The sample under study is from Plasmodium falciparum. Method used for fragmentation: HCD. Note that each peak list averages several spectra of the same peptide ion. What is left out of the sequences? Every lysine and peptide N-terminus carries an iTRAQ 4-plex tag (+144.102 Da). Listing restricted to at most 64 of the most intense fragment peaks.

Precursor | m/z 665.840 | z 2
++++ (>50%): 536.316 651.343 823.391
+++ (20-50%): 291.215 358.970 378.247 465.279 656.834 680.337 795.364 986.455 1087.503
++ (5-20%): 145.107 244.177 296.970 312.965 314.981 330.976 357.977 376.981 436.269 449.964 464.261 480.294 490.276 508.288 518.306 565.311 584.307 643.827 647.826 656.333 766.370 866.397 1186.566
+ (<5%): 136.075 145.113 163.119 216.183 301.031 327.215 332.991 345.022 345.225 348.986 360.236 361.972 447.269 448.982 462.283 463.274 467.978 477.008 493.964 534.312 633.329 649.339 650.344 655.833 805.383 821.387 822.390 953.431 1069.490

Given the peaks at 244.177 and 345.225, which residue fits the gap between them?
Spacing 101.048 -> threonine (T), residue mass 101.048.

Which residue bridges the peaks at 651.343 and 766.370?
The gap amounts to 115.027; the matching residue is aspartate (D) at residue mass 115.027.

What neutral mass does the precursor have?
First m/z − 1.00728, then × 2: 1329.665 Da.

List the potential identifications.
1. VTYGDDASSK	very high, 99%

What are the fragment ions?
{"291.215": "y1", "378.247": "y2", "465.279": "y3", "536.316": "y4", "651.343": "y5", "766.370": "y6", "823.391": "y7", "986.455": "y8", "1087.503": "y9", "244.177": "b1", "345.225": "b2", "508.288": "b3", "565.311": "b4", "680.337": "b5", "795.364": "b6", "866.397": "b7", "953.431": "b8", "360.236": "y2-H2O", "447.269": "y3-H2O", "518.306": "y4-H2O", "633.329": "y5-H2O", "805.383": "y7-H2O", "1069.490": "y9-H2O", "327.215": "b2-H2O", "490.276": "b3-H2O", "216.183": "a1", "480.294": "a3", "656.834": "precursor-H2O++", "136.075": "imm(Y)", "145.107": "tag ion"}

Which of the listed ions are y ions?
y1, y2, y3, y4, y5, y6, y7, y8 and y9.

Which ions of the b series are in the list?
b1, b2, b3, b4, b5, b6, b7 and b8.

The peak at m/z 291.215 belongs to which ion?
Identity of m/z 291.215: y1 - the last residue (K), charge 1+.